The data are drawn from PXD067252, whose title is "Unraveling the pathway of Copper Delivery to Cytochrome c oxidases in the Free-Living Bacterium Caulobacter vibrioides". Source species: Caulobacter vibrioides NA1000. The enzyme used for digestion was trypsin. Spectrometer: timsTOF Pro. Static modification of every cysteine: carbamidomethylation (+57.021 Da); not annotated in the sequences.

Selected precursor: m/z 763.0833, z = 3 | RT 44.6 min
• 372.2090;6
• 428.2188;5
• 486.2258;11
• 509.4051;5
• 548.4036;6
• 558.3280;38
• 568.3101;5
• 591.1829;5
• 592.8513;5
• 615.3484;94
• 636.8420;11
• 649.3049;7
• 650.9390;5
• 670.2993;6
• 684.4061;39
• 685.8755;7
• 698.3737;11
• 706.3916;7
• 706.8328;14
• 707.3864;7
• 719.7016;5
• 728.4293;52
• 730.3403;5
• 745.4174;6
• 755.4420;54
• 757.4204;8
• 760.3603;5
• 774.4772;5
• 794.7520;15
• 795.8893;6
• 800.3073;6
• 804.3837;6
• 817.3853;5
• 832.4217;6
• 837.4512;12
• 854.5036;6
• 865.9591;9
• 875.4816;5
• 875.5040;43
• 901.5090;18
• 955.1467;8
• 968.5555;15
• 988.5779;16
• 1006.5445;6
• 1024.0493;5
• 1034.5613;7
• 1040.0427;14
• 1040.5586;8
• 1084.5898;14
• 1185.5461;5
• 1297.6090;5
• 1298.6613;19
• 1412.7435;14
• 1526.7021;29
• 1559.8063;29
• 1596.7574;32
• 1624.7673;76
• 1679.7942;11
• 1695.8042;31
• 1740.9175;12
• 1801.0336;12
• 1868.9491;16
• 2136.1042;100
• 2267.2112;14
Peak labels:
558.3280: y6
615.3484: y7
728.4293: y8
875.5040: y9
988.5779: y10
745.4174: y15^2+
901.5090: y18^2+
486.2258: b5
670.2993: b7
1412.7435: b14
1559.8063: b15
698.3737: b14-17^2+
757.4204: precursor-17^3+
Peptide candidates:
#1 AGLQ(deam)DPSKPIGSFLFLGPTGVGK, 80%